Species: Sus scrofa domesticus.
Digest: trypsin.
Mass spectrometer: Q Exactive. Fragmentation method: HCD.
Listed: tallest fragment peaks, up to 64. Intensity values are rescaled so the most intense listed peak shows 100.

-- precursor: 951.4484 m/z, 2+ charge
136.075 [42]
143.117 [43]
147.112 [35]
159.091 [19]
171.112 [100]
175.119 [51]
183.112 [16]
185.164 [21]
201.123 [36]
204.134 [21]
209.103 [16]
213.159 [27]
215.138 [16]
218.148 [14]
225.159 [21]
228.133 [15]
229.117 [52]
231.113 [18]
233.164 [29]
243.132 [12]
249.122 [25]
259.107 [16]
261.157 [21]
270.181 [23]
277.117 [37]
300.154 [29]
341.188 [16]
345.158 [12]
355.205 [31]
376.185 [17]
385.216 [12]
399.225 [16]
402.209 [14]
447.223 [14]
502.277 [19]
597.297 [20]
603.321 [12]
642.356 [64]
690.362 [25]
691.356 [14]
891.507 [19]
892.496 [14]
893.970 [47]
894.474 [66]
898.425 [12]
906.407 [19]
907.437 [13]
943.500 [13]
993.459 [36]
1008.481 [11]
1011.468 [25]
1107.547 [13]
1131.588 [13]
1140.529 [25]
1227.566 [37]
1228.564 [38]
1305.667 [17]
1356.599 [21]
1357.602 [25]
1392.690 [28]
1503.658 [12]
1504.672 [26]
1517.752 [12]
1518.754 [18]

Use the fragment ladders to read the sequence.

Precursor: m/z 951.4484; charge: 2+; neutral mass: 1900.882 Da.

y series from the C-terminal end, starting value H2O + H+ (19.018):
y1 147.112: +128.094 = K
y2 218.148: +71.036 = A
y3 355.205: +137.057 = H
y4 502.277: +147.072 = F
y5 603.321: +101.044 = T
y6 690.362: +87.041 = S
y? 993.459: +303.097 = a stretch of undetermined residues
y? 1140.529: +147.070 = F
y? 1227.566: +87.037 = S
y? 1356.599: +129.033 = E
y? 1503.658: +147.059 = F
What remains between the final y ion and the whole peptide (MH+)? 398.23 = a stretch of undetermined residues

b series, N-terminal residue first, counted from a proton (1.007):
b2 171.112: +170.105 = a mass that would fit A + V, or G + L/I
b3 270.181: +99.069 = V
b4 399.225: +129.044 = E

These singly charged ions give only part of the sequence: {170.105}VEFESF{303.097}STFHAK.

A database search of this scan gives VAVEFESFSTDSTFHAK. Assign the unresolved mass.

VA accounts for the 170.105 gap (calc. 170.106).
STD accounts for the 303.097 gap (calc. 303.107).
The whole peptide comes to 1900.884 Da, against 1900.882 measured.

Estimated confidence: high
Ions assigned: y1 147.11, y2 218.15, y3 355.21, y4 502.28, y5 603.32, y6 690.36, y9 993.46, y10 1140.53, y11 1227.57, y12 1356.60, y13 1503.66, b2 171.11, b3 270.18, b4 399.23, y2-NH3 201.12, a2 143.12, internal AVE 300.15, internal VEF 376.19, internal AVEF 447.22, y11 13C 1228.56, y12 13C 1357.60